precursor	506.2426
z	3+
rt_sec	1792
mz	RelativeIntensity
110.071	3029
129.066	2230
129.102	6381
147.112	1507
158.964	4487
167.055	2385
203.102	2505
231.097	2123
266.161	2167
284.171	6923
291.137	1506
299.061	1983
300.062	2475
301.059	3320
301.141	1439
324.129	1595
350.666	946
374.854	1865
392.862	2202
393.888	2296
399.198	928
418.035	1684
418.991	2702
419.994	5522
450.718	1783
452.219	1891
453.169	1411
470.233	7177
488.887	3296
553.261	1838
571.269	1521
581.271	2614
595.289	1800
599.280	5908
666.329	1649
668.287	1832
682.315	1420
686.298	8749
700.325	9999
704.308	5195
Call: ETKETDITEADHK [very high, 99%]
Modified residues: none; Monoisotopic mass: 1515.7053 Da; Share of listed intensity explained: 62%; Neutral mass: 1515.706 Da
Marked peaks: {"immonium H": 110.071, "y1-H2O": 129.102, "y1": 147.112, "a2": 203.102, "b2": 231.097, "y2-H2O": 266.161, "y2": 284.171, "y5-H2O^2+": 291.137, "internal ADH": 324.129, "y6^2+": 350.666, "y3": 399.198, "b8-H2O^2+": 450.718, "internal EADH": 453.169, "y4": 470.233, "b5-H2O": 571.269, "y5-H2O": 581.271, "y5": 599.280, "y6-H2O": 682.315, "b6-H2O": 686.298, "y6": 700.325, "b6": 704.308}

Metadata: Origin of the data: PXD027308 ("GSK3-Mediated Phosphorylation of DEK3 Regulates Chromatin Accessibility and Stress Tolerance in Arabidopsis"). Sampled organism(s): Arabidopsis thaliana. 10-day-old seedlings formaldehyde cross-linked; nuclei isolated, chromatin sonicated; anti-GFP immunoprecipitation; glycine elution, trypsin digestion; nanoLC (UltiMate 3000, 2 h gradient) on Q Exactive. Sample conditions: material: seedling nuclei; time: 10 days old; genotype: DEK3 T313D-GFP (phospho-mimic); treatment: GFP immunoprecipitation; extract: anti-GFP pull-down of cross-linked nuclear extract. The protein sample was treated with trypsin for digestion. Data were collected with HCD fragmentation on Q Exactive.